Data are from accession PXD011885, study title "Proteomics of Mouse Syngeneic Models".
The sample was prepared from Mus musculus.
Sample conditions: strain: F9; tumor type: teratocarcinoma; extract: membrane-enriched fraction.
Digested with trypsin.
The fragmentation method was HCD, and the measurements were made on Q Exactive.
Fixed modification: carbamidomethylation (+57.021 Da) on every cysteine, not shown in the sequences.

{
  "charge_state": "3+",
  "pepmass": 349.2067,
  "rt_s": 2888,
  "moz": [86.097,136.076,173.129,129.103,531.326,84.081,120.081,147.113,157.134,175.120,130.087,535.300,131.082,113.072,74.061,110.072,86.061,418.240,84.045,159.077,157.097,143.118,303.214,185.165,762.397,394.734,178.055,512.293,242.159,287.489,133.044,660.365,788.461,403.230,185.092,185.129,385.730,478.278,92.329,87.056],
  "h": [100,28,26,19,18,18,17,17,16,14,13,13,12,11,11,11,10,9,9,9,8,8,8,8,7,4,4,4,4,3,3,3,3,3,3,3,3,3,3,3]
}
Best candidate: GTVGSILDRK - almost certain, 99%
Modified residues: none | Formula: C44H80N14O15 | Cleavages seen: 6 of 9 | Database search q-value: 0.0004 | Taxon: Mus musculus | Neutral mass: 1044.598 Da | Order not fixed by the main ion series: G1-T2, G4-I6
Fragment assignments: 74.061 y1²⁺; 84.081 imm(K-NH3); 86.097 imm(L/I); 129.103 y1-H2O; 130.087 y1-NH3; 131.082 a2; 147.113 y1; 157.097 int. VG; 159.077 b2; 303.214 y2; 385.730 y7-H2O²⁺; 394.734 y7²⁺; 418.240 y3; 531.326 y4; 788.461 y7